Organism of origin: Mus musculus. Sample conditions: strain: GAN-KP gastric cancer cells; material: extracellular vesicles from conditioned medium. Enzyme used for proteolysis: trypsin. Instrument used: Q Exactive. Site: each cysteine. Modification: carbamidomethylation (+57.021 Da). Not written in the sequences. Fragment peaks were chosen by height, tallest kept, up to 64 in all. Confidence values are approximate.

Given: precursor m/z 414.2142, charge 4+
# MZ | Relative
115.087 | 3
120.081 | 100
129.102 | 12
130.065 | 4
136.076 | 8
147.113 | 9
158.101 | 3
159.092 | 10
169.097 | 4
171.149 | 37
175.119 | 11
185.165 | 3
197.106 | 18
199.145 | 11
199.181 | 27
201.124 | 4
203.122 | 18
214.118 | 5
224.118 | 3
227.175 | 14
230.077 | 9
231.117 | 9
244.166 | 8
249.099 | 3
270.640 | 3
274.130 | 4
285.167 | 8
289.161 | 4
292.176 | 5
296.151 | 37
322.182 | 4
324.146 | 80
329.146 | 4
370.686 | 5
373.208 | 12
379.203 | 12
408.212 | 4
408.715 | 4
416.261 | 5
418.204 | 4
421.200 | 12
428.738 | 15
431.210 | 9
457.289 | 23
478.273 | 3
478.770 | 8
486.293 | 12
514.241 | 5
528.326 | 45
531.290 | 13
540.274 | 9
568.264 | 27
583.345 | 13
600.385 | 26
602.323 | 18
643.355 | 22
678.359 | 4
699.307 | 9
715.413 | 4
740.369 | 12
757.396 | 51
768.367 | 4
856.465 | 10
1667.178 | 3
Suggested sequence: HWPFMVVNDAGRPK
P(correct): 0.99
Modified residues: none | Precursor error: +1.9 ppm | Share of listed intensity explained: 71% | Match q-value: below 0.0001 | Protein: Heat shock cognate 71 kDa protein (Hspa8, P63017) | Protein's organism: Mus musculus | Precursor neutral mass: 1652.828 Da | Order taken from the database: H1-W2, G11-R12
Identified fragments:
m/z 120.081: Imm-F
m/z 129.102: y1-H2O+
m/z 147.113: y1+
m/z 159.092: Imm-W
m/z 171.149: internal-VV-CO
m/z 199.145: internal-VV
m/z 203.122: internal-MV-CO
m/z 214.118: internal-VN
m/z 230.077: internal-ND
m/z 231.117: internal-MV
m/z 244.166: y2+
m/z 285.167: internal-AGR
m/z 296.151: a2+
m/z 322.182: y6++
m/z 324.146: b2+
m/z 329.146: internal-VND
m/z 370.686: y7-NH3++
m/z 379.203: y7++
m/z 421.200: b3+
m/z 428.738: y8++
m/z 431.210: internal-WPF
m/z 457.289: y4+
m/z 478.273: y9++
m/z 528.326: y5+
m/z 540.274: a4+
m/z 568.264: b4+
m/z 643.355: y6+
m/z 699.307: b5+
m/z 740.369: y7-NH3+
m/z 757.396: y7+
m/z 856.465: y8+